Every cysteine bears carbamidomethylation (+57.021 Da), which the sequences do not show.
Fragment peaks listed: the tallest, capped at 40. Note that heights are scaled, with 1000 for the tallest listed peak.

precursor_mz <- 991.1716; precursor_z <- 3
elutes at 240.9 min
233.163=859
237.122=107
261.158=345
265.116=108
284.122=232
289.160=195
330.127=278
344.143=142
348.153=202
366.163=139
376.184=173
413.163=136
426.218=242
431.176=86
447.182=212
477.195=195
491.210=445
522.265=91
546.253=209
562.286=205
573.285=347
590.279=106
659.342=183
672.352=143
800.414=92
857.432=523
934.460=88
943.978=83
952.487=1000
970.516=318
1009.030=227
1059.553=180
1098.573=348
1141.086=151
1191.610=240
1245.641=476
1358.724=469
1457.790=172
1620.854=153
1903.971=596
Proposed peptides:
  FIDN(deam)VTYTLPGEYVLFQLGQVFHNR (secure)
Modifications: deamidation on N4
Formula: C140H203N33O39
Theoretical neutral mass: 2970.4916 Da
Precursor mass error: +0.5 ppm
Backbone bonds with an ion: 20 of 24
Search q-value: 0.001
Measured neutral mass: 2970.493 Da
Stretches of unproven order: F1-I2, P10-E12, N24-R25
Peak annotations:
233.163	a2
237.122	TY-CO internal
261.158	b2
265.116	TY internal
284.122	PGE internal
289.160	y2
330.127	DN(deam)V internal
344.143	IDN(deam) internal
348.153	TYT-H2O internal
366.163	TYT internal
376.184	b3
426.218	y3
431.176	DN(deam)VT internal
447.182	PGEY internal
491.210	b4
546.253	PGEYV internal
562.286	a5
573.285	y4
590.279	b5
672.352	y5
800.414	y6
857.432	y7
943.978	y16-NH3++
952.487	y16++
970.516	y8
1009.030	y17++
1059.553	y18++
1098.573	y9
1141.086	y19++
1191.610	y20++
1245.641	y10
1358.724	y11
1457.790	y12
1620.854	y13
1903.971	y16

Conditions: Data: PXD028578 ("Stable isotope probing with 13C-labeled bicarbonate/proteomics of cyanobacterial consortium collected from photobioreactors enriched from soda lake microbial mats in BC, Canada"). Sample: Phormidium sp. OSCR. Experimental condition: material: cell pellet; treatment: 13C-bicarbonate (2% 13C); setting: stirred photobioreactor, 16:8 h light:dark. Digestion protease: trypsin. Fragment spectra were generated by HCD and measured on Q Exactive.